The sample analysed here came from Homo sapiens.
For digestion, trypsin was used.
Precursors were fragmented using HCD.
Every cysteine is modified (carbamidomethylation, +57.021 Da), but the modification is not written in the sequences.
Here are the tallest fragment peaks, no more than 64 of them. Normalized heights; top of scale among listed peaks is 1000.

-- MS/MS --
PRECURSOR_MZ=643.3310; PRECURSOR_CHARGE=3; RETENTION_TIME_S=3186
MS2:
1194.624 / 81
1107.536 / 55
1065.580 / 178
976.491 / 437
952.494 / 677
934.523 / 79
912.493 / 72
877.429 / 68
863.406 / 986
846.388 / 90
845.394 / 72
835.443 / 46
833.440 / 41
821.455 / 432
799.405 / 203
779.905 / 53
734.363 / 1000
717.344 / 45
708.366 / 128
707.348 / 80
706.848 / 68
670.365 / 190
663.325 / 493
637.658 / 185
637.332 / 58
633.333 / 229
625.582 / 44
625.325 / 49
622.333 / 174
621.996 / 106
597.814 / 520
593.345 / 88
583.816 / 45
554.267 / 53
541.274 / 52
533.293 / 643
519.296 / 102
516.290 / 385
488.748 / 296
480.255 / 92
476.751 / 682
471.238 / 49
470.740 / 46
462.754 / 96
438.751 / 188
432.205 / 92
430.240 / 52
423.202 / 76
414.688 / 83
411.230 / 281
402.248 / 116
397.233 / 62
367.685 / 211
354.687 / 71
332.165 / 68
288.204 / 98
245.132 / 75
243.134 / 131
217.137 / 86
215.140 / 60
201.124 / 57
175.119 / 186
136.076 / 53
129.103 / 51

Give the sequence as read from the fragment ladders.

The 3+ precursor at m/z 643.3310 corresponds to a neutral mass of 1926.971 Da.

y series, reading in from the C-terminus, initial value water plus a proton (19.018):
y1 175.119: +156.101 = R
y2 288.204: +113.085 = L/I
y3 402.248: +114.044 = N
y4 516.290: +114.042 = N
y5 663.325: +147.035 = M(+15.99)
y6 734.363: +71.038 = A
y7 863.406: +129.043 = E
y8 976.491: +113.085 = L/I
y9 1107.536: +131.045 = M
Intact peptide (MH+) less the final y ion: 820.44 = a gap, left open

Reading the b ions from the N-terminus, with a proton (1.007) as the start:
b 480.255: +479.248 = a gap, left open
b 593.345: +113.090 = L/I
b 708.366: +115.021 = D
b 821.455: +113.089 = L/I
b 952.494: +131.039 = M
b 1065.580: +113.086 = L/I
b 1194.624: +129.044 = E

Putting the steps together: <479.248>LDLMLEAM(ox)NNLR. This is not a full sequence. L = Leu or Ile.

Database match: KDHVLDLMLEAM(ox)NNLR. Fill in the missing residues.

KDHV weighs 479.249, for the gap of 479.248.
Calculated mass 1926.966 Da; observed 1926.971 Da.

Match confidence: 99%
Assigned peaks: y_1 175.119, int(LE-CO) 215.140, int(LM-CO) 217.137, int(LE) 243.134, int(LM) 245.132, y_2 288.204, y_5++ 332.165, b_6++ 354.687, y_6++ 367.685, y_3 402.248, b_7++ 411.230, y_7-H2O++ 423.202, y_7++ 432.205, b_8++ 476.751, b_4 480.255, y_8++ 488.748, y_4 516.290, b_9++ 533.293, y_9++ 554.267, b_5 593.345, b_10++ 597.814, p-CH4SO+++ 621.996, p-CH4SO+++ 13C 622.333, b_11++ 633.333, p-H2O+++ 637.332, p-NH3+++ 637.658, y_5 663.325, y_6-CH4SO 670.365, b_12++ 706.848, b_12++ 13C 707.348, b_6 708.366, y_6-NH3 717.344, y_6 734.363, y_7-CH4SO 799.405, b_7 821.455, y_7-H2O 845.394, y_7-NH3 846.388, y_7 863.406, b_15++ 877.429, y_8-CH4SO 912.493, b_8 952.494, y_8 976.491, b_9 1065.580, y_9 1107.536, b_10 1194.624